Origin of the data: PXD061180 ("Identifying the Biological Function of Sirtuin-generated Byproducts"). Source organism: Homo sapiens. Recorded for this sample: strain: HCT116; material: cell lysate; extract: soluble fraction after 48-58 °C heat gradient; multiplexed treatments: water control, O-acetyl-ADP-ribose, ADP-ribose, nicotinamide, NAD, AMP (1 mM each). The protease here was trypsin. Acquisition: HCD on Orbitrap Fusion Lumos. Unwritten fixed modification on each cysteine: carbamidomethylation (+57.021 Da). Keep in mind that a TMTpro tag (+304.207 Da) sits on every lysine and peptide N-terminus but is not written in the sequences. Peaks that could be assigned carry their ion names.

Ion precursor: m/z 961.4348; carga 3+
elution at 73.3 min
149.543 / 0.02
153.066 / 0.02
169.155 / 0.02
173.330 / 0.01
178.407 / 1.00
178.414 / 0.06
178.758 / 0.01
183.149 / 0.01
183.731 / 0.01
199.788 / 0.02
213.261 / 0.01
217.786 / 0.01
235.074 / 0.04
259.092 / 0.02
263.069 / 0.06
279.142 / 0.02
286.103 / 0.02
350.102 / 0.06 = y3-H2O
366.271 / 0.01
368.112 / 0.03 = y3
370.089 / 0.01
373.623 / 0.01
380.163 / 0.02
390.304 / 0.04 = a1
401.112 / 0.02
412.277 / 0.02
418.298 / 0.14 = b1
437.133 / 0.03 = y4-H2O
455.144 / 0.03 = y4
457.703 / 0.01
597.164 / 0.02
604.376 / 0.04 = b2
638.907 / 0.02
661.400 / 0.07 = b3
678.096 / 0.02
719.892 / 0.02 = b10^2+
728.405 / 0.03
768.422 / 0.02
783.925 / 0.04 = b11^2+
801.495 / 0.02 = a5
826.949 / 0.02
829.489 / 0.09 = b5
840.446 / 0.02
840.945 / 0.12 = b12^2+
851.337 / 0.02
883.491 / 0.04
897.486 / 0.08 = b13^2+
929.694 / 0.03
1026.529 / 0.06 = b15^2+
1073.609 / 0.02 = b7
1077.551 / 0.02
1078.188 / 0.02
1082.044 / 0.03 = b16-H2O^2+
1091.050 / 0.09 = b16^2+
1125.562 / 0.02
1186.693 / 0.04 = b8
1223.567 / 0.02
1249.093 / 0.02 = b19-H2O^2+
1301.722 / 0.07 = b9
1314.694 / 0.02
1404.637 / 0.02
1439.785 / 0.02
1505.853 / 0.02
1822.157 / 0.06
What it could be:
  IWGPAPFIDHQNIEEECSSM(+15.99)DS | 0.99
From protein: WD repeat-containing protein 26 (WDR26, Q9H7D7); Residues: 640-661; Taxon: Homo sapiens; Stretches of unproven order: P4-A5, P6-F7, C17-S18, M20-S22